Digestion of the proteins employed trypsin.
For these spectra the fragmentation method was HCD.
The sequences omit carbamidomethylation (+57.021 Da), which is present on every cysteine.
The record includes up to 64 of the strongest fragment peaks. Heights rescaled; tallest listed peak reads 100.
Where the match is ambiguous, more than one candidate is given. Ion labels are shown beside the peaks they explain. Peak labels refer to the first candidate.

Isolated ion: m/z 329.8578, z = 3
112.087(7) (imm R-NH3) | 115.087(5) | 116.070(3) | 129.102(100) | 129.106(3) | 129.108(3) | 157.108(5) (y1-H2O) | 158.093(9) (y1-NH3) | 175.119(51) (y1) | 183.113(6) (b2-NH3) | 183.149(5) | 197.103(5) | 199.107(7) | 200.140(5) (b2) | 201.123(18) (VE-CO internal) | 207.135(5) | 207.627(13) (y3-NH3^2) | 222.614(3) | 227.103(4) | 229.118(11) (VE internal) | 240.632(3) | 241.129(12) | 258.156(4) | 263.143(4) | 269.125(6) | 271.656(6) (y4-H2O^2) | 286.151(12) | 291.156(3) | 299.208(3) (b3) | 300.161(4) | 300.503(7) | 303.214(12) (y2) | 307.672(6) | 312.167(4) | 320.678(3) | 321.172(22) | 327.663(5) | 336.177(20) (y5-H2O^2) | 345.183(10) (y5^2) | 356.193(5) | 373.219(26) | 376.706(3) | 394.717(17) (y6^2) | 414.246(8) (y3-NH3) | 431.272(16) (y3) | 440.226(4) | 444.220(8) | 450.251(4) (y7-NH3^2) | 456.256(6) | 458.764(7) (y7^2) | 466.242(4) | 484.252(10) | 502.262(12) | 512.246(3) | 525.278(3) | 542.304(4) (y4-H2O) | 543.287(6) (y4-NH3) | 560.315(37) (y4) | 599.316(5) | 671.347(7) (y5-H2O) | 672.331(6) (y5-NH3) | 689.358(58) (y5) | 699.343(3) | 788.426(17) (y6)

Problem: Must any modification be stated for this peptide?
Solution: The answer is no.

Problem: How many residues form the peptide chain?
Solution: The peptide is 8 residues long.

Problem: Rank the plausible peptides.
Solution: AKVEEQKR [99%]

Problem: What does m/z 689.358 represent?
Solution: m/z 689.358 represents y5, namely the last 5 residues (EEQKR), charge 1+.

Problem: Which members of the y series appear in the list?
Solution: y1, y2, y3, y4, y5, y6 and y7.